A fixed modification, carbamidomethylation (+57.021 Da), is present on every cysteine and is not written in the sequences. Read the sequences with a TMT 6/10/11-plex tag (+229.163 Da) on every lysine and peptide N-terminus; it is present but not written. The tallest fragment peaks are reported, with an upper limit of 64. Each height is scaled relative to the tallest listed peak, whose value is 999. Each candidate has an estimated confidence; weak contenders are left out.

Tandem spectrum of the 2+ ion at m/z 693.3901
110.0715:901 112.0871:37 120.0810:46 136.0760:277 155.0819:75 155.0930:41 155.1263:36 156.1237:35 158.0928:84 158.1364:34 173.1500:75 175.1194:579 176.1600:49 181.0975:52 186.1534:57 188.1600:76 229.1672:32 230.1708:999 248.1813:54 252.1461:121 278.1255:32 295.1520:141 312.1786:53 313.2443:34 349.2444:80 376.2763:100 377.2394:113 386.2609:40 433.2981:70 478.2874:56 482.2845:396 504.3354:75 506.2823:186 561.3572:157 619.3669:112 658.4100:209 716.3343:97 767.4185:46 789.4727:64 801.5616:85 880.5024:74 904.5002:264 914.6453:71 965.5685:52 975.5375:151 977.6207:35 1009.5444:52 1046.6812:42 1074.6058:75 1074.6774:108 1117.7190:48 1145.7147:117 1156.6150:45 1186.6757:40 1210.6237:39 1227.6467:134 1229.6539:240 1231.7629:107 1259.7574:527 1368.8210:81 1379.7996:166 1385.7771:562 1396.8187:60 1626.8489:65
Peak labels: 110.0715: imm. H; 112.0871: imm. R-NH3; 120.0810: imm. F; 158.0928: y1-NH3; 175.1194: y1; 230.1708: cleaved tag; 295.1520: y2-NH3; 312.1786: y2; 349.2444: a1; 377.2394: b1; 478.2874: a2; 482.2845: y4; 506.2823: b2; 619.3669: b3; 767.4185: y7; 789.4727: b5; 880.5024: y8; 904.5002: b6; 975.5375: b7; 1009.5444: y9; 1074.6058: b8; 1385.7771: p
Candidate: FELAVDAVHR
ID confidence: confident
Matched intensity: 57% | Bond coverage: 8 of 9 | Protein: Ataxin-2-like protein (ATXN2L, Q8WWM7) | Taxon: Homo sapiens | Observed mass: 1384.766 Da

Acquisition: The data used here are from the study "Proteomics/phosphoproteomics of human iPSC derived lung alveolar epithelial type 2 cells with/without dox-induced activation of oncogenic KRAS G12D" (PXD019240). Sampled organism(s): Homo sapiens. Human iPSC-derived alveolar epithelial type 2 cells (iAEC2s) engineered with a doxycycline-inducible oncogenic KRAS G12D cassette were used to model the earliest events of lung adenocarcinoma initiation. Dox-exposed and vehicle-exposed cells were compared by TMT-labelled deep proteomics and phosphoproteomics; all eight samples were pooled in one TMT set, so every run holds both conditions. Conditions of this sample: strain: iPSC line with NKX2-1 GFP and SFTPC tdTomato reporters; material: iPSC-derived alveolar epithelial type 2 cells; genotype: doxycycline-inducible KRAS G12D in AAVS1; extract: whole proteome; tmt mix: doxycycline vs vehicle. Proteolytic enzyme: trypsin. The measurements were made on Q Exactive HF-X. Multiply charged fragments may be listed at their singly charged m/z, since the data were charge-deconvoluted.